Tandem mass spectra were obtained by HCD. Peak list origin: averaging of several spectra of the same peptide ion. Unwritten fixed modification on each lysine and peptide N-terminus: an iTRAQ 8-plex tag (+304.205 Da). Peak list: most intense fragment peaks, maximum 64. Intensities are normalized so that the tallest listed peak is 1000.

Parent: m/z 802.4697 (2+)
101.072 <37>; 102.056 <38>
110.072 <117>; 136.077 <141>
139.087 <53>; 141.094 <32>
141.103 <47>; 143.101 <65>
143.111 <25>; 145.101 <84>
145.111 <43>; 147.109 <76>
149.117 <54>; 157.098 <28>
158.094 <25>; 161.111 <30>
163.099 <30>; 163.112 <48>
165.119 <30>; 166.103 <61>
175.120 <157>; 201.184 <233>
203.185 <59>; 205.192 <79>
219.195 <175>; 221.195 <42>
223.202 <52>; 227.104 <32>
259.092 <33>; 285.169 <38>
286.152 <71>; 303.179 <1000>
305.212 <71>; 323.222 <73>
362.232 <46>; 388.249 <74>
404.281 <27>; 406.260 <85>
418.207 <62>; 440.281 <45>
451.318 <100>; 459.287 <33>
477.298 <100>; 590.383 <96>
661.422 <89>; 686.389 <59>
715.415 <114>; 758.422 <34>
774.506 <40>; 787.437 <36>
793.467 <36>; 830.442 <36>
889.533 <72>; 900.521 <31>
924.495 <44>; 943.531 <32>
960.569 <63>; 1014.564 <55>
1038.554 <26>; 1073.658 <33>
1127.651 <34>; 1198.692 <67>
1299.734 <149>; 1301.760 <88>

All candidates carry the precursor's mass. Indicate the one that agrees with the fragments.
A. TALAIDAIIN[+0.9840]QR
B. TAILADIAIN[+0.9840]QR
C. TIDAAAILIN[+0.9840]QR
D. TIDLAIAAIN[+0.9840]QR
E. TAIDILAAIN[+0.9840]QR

A

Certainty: very strong
Marked peaks: 303.18 -> y2 | 175.12 -> y1 | 715.42 -> y6 | 477.30 -> b2 | 590.38 -> b3 | 661.42 -> b4 | 1301.76 -> b10 | 406.26 -> b1 | 889.53 -> b6 | 305.21 -> tag ion | 286.15 -> y2-NH3 | 1198.69 -> y11 | 960.57 -> b7 | 418.21 -> y3 | 1014.56 -> y9 | 774.51 -> b5 | 285.17 -> y2-H2O | 101.07 -> imm(Q) | 830.44 -> y7 | 793.47 -> p-H2O 2+ | 1127.65 -> y10 | 1073.66 -> b8 | 459.29 -> b2-H2O | 943.53 -> y8 | 158.09 -> y1-NH3